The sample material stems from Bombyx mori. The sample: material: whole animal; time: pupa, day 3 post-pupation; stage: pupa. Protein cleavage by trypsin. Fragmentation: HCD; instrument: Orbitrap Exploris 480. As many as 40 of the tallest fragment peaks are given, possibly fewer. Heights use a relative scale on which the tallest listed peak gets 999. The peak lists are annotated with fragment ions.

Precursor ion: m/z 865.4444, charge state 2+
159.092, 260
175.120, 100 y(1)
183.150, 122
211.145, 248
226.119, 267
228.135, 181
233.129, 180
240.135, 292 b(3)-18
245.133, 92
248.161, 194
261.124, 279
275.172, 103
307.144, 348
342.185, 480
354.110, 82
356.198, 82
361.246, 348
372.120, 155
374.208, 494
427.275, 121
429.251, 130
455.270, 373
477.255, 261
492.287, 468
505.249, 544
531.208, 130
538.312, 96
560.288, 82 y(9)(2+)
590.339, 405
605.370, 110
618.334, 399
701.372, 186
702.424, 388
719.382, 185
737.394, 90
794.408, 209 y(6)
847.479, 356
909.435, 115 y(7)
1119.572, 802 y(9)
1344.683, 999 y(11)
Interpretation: ASVQPQPLDTEEFIR
Probability correct: 90%
Monoisotopic mass: 1728.8683 Da
Mass error: +3.5 ppm
Matched intensity: 24%
From protein: Malic enzyme (100101182, A0A8R2GBT1)
Position in protein: 603-617
Taxon: Bombyx mori
Observed mass: 1728.874 Da
Residues the ladder does not order: A1-Q4, P5-Q6, P7-L8, T10-I14